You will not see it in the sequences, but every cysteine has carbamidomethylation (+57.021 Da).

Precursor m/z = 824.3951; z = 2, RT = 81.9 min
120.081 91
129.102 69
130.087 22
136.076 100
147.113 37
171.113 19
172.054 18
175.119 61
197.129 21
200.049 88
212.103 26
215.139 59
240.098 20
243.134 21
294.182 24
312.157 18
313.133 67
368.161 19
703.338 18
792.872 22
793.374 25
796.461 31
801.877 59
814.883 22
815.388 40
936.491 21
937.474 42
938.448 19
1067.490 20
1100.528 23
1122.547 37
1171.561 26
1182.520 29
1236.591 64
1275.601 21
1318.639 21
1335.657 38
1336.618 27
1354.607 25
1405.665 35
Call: EISFAYEVLSNPEK with a sodium ion in place of a proton (+21.982 Da); the site is not settled, fairly high, 90%
Neutral mass: 1646.776 Da
Matched peaks:
120.081,immonium F
129.102,y1-H2O
130.087,y1-NH3
136.076,immonium Y
147.113,y1
212.103,internal-NP
215.139,a2
243.134,b2
312.157,b3-H2O
703.338,y12^2
815.388,parent-H2O^2
937.474,y8
1100.528,y9
1171.561,y10
1275.601,b11
1318.639,y11
1354.607,b12-H2O
1405.665,y12

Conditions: Source organism: Homo sapiens. The sample: material: cells; extract: anti-Flag immunoprecipitation. Protein cleavage by trypsin. Instrument: Q Exactive HF; fragmentation: HCD.